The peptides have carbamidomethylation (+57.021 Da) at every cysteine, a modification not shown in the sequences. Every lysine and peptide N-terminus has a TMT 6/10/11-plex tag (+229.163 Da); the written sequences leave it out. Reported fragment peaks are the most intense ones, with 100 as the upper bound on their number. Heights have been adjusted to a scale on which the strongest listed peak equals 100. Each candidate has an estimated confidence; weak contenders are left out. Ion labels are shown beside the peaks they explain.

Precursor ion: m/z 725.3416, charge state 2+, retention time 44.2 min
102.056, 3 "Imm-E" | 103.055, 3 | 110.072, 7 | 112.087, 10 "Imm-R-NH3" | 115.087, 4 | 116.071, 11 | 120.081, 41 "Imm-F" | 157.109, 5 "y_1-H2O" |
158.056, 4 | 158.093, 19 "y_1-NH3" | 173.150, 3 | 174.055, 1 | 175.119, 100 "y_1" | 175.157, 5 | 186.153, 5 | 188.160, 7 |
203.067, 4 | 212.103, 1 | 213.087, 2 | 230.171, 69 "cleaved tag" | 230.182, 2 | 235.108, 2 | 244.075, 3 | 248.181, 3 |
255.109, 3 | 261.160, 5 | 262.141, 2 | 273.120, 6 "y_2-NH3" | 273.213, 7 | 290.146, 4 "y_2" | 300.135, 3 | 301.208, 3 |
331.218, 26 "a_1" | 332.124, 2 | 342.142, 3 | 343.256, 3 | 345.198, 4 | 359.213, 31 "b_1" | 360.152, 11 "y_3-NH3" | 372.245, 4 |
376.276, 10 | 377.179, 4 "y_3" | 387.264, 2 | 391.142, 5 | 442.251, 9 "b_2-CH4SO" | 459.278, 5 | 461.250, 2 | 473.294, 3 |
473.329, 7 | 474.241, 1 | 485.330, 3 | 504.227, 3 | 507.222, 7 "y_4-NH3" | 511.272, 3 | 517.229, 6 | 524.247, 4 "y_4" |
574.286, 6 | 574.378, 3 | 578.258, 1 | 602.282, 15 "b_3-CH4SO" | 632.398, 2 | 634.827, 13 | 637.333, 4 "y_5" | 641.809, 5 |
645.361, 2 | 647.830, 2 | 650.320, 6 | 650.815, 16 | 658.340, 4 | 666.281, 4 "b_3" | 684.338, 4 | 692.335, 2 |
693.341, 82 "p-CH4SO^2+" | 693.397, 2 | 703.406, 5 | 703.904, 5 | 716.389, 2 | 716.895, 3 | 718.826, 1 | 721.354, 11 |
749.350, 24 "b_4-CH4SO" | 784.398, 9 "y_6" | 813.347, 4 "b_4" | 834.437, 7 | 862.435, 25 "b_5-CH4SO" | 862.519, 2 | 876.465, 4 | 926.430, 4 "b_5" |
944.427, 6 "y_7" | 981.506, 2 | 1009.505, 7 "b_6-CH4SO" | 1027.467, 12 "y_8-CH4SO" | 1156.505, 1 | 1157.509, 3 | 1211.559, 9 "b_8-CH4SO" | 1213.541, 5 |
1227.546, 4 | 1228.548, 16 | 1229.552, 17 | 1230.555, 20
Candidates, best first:
* EM(ox)CFLFSDR [99%]
Mods: oxidation on M2; Molecular formula: C60[13C]4H97N14[15N]O19S2; Error: +3.8 ppm; Bonds covered: 8 of 8; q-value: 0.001; Protein match: Adenylosuccinate lyase (Adsl, P54822); Location: 25-33; Measured neutral mass: 1448.669 Da; Order taken from the database: none

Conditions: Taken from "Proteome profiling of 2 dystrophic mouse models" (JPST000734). Biological source: Mus musculus. Conditions of this sample: strain: C57BL/6 background; material: tibialis anterior muscle; health: mixed: healthy and Duchenne muscular dystrophy models; multiplexed genotypes: wild type, mdx, mdx52 (3 mice each); fraction: IEF fraction 32. Proteins were cut into peptides with trypsin. Spectra from Q Exactive, fragmentation method HCD.